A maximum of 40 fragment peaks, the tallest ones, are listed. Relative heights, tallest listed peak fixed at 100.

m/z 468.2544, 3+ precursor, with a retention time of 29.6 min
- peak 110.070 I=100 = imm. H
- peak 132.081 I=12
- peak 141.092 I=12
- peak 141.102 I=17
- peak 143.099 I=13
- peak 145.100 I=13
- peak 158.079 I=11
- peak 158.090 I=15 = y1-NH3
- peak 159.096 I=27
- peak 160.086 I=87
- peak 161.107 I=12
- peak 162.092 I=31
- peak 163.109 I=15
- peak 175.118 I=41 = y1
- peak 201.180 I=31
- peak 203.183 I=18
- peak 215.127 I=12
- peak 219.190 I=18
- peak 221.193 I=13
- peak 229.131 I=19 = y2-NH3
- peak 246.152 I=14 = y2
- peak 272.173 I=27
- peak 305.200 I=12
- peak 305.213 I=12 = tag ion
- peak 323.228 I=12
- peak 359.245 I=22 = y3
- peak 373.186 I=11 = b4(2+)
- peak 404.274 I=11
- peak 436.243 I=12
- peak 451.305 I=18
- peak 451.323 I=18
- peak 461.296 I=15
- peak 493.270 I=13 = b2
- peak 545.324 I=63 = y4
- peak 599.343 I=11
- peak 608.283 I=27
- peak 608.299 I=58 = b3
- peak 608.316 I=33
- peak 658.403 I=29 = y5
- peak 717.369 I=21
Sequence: [+304.2054]-MGDHLWIAR (prob. 0.99)
Modifications: an iTRAQ 8-plex tag on the N-terminus
Chemical formula: C56[13C]7H99N18[15N]O15S
Share of listed intensity explained: 41%
Protein match: Glutamine synthetase (Glul, P15105)
Position in protein: 214-222
Protein's organism: Mus musculus

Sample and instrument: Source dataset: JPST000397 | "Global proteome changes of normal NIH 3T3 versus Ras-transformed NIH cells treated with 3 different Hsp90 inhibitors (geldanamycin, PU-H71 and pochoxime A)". Sample source (organism): Mus musculus. Proteins were subjected to digestion with trypsin. Instrument for these spectra: TripleTOF 5600.